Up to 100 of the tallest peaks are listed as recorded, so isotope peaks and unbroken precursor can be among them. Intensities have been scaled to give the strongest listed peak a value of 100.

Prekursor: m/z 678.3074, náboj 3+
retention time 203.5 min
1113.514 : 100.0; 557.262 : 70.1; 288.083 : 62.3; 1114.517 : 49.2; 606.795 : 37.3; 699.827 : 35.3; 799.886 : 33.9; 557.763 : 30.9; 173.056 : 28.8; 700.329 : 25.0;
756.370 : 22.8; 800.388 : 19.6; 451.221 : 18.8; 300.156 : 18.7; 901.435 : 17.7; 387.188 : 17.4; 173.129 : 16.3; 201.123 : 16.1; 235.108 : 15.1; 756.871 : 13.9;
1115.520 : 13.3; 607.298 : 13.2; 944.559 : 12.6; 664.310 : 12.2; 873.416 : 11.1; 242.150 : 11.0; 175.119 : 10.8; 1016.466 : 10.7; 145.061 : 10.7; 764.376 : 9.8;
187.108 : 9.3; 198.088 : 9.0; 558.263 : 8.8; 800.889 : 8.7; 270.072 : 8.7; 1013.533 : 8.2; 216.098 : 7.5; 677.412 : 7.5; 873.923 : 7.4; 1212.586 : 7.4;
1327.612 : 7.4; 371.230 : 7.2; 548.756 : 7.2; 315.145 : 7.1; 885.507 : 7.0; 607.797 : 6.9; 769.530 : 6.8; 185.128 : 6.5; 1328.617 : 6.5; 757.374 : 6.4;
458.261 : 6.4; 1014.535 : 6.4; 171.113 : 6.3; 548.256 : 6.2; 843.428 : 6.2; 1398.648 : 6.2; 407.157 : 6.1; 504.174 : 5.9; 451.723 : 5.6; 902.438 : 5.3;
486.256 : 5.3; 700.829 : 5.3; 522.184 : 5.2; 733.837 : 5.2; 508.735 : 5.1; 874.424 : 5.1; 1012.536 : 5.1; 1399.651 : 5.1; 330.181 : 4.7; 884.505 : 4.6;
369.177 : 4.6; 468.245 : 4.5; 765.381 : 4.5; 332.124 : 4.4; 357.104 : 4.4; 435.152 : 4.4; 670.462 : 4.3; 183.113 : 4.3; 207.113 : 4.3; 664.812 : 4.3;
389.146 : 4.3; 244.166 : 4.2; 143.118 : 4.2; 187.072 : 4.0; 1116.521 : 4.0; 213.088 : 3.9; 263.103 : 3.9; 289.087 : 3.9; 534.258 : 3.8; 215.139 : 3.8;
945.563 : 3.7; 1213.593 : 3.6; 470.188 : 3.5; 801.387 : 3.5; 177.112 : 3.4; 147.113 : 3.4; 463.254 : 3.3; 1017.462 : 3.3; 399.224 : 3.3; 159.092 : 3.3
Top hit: DGDFSLADVPDHC(nem)TLFR
Match probability: 99%
Elemental formula: C89H129N23O30S; Mass error: +0.4 ppm; Matched intensity: 82%; Cleavages seen: 12 of 16; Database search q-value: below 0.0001; Protein: Symplekin (Sym, Q8MSU4); Protein positions: 199-215; Organism: Drosophila melanogaster
Peak assignments: 175.119: y1; 764.376: y5; 901.435: y6; 451.221: y6++; 1016.466: y7; 508.735: y7++; 1113.514: y8; 557.262: y8++; 1212.586: y9; 606.795: y9++; 1327.612: y10; 664.310: y10++; 1398.648: y11; 699.827: y11++; 756.370: y12++; 799.886: y13++; 873.416: y14++; 173.056: b2; 288.083: b3; 435.152: b4; 522.184: b5; 548.256: y8-H2O++; 270.072: b3-H2O; 504.174: b5-H2O; 145.061: a2; 407.157: a4; 173.129: internal SL-CO; 183.113: internal SL-H2O; 185.128: internal LA; 187.072: internal AD; 201.123: internal SL; 207.113: internal FS-CO; 213.088: internal PD; 215.139: internal TL; 235.108: internal FS; 263.103: internal DF; 300.156: internal LAD; 387.188: internal SLAD; 399.224: internal LADV; 289.087: b3 iso1; 451.723: y6++ iso1; 548.756: y8-H2O++ iso1; 557.763: y8++ iso1; 558.263: y8++ iso2; 607.298: y9++ iso1; 607.797: y9++ iso2; 664.812: y10++ iso1; 700.329: y11++ iso1; 700.829: y11++ iso2; 756.871: y12++ iso1; 757.374: y12++ iso2; 765.381: y5 iso1; 800.388: y13++ iso1; 800.889: y13++ iso2; 801.387: y13++ iso3; 873.923: y14++ iso1; 874.424: y14++ iso2; 902.438: y6 iso1; 1017.462: y7 iso1; 1114.517: y8 iso1; 1115.520: y8 iso2; 1116.521: y8 iso3; 1213.593: y9 iso1; 1328.617: y10 iso1; 1399.651: y11 iso1

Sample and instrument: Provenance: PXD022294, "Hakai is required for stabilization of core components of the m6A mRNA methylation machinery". The sample was sourced from Drosophila melanogaster. Proteolytic enzyme: trypsin. Fragmentation by HCD; spectra measured on Q Exactive Plus.